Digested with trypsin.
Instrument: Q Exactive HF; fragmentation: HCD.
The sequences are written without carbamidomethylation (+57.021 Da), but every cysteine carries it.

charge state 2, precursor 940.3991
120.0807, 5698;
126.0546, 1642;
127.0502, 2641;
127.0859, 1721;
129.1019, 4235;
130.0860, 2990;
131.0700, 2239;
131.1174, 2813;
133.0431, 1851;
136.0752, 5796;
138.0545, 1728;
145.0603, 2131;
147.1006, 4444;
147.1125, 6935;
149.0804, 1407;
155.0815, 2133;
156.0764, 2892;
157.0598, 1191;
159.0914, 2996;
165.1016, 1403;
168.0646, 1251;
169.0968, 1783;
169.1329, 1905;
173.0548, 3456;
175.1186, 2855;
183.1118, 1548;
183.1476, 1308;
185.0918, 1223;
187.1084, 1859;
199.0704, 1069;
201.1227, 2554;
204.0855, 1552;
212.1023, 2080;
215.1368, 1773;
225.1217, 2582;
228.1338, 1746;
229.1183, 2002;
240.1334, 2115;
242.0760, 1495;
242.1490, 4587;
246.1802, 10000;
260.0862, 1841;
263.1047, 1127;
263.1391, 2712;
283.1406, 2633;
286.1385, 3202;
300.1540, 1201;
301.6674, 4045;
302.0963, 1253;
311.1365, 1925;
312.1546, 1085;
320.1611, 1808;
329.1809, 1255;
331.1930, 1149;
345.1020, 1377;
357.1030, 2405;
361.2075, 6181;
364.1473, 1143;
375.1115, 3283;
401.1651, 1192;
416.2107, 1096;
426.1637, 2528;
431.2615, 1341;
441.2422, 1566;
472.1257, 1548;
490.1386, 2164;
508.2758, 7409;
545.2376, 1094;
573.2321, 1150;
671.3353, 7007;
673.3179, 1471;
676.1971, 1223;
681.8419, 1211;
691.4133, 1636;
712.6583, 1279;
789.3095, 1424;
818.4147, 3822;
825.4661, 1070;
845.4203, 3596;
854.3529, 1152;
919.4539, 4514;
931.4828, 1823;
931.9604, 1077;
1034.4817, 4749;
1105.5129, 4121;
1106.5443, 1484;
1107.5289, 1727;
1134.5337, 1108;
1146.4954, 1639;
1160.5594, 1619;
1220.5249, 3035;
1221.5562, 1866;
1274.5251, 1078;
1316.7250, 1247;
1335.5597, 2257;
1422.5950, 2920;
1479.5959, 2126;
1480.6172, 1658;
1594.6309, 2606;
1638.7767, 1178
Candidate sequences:
* GDLN[Deamidated]GSDDADTFYFDVK (confidence 0.99)
PTMs: deamidation on N4 | Calculated monoisotopic mass: 1878.7796 Da | Mass error: +2.2 ppm | Bond coverage: 15 of 16 | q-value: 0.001 | Order taken from the database: G1-D2
Annotation: 147.11 -> y1 | 246.18 -> y2 | 361.21 -> y3 | 508.28 -> y4 | 671.34 -> y5 | 818.41 -> y6 | 919.45 -> y7 | 1034.48 -> y8 | 1105.51 -> y9 | 1220.52 -> y10 | 1335.56 -> y11 | 1422.60 -> y12 | 1594.63 -> y14 | 173.05 -> b2 | 286.14 -> b3 | 401.17 -> b4 | 129.10 -> y1-H2O | 130.09 -> y1-NH3 | 789.31 -> y14-NH3(2+) | 145.06 -> a2 | 242.08 -> int(N[Deamidated]GS-H2O) | 260.09 -> int(N[Deamidated]GS) | 302.10 -> int(DDA) | 364.15 -> int(DTF) | 375.11 -> int(N[Deamidated]GSD) | 426.16 -> int(YFD) | 573.23 -> int(FYFD) | 120.08 -> imm. F | 136.08 -> imm. Y